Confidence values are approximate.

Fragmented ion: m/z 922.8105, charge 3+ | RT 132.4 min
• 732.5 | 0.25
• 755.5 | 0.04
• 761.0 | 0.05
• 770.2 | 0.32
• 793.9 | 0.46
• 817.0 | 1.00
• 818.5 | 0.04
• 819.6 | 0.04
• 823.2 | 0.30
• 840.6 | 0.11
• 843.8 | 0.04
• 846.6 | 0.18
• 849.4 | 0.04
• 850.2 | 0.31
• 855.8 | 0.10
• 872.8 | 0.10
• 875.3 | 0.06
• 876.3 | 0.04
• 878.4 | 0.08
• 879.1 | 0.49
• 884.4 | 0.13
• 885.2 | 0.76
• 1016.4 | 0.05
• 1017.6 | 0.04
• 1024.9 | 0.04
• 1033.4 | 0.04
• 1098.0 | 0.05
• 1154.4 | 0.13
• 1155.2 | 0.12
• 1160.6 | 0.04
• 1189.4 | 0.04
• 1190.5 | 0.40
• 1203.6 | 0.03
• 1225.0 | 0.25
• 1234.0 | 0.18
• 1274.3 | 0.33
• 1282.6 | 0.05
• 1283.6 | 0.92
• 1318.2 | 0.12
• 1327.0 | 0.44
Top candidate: DLDNFLKGIKLFC(cam)TYVHELASVSP
Certainty: high, 90%
Mods: carbamidomethylation on C13
Precursor mass error: -0.1 ppm
Cleavages seen: 5 of 23
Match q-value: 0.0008
Observed mass: 2765.410 Da
Labelled peaks: y13++ (755.5) | a7+ (818.5) | b7+ (846.6) | b22+++ (855.8) | b9+ (1016.4) | b9+ isotope (1017.6) | b19++ (1154.4) | b22++ (1282.6)

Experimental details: Taxonomy: Schizosaccharomyces pombe OY26. Sample details: strain: oy26; material: whole cell lysate; extract: in-gel digest with AspN. Digestion of the proteins employed Asp-N. Fragmentation: CID; instrument: LTQ Orbitrap Elite. Fragment masses are of low resolution, good to about 0.5 m/z.